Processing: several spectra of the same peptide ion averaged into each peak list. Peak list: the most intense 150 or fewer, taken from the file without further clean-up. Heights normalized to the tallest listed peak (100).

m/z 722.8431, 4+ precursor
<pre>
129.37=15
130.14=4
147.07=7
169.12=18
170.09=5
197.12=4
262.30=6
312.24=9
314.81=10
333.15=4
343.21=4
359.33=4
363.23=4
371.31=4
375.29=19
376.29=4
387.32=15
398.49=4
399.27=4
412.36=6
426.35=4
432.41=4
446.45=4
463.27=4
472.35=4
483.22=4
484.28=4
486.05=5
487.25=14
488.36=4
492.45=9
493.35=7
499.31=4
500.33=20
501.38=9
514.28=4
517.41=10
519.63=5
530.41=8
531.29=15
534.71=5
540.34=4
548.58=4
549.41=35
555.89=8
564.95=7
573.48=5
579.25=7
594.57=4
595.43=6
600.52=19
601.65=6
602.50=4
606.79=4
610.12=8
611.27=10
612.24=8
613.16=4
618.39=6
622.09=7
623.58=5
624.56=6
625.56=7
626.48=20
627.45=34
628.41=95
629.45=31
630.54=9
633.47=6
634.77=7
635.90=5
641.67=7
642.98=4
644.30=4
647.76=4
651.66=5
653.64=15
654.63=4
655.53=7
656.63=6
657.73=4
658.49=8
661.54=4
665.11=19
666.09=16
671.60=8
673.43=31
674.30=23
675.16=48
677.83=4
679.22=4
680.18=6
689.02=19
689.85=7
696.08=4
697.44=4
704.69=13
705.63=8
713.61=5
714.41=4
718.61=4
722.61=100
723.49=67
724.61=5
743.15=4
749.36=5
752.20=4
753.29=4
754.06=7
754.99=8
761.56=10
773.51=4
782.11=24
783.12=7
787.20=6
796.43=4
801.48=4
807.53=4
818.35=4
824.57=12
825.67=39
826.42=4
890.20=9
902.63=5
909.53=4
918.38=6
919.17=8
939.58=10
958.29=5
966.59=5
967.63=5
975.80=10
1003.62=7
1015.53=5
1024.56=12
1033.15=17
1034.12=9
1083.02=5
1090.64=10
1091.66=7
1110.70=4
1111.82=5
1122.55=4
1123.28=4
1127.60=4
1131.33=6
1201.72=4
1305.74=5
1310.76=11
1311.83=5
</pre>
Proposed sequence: RTEIQPVDNGESGEASQSTTKPNEADK (near certain)
Mods: none; Bond coverage: 16 of 26
Peak identities:
  262.30 y2
  314.81 b5 2+
  387.32 b3
  500.33 b4
  501.38 b4 isotope
  555.89 b10 2+
  628.41 b5
  629.45 b5 isotope
  653.64 y12 2+
  673.43 y6
  689.02 y13 2+
  782.11 y15 2+
  801.48 y7
  824.57 b7
  825.67 y16 2+
  890.20 y17 2+
  902.63 y8
  939.58 b8
  975.80 y19 2+
  1003.62 y9
  1033.15 y20 2+
  1090.64 y10
  1091.66 y10 isotope
  1110.70 b10
  1305.74 y12

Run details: The sample comes from Zea mays. MS2 fragmentation method: HCD. Expect fragment mass errors of up to 0.5 m/z.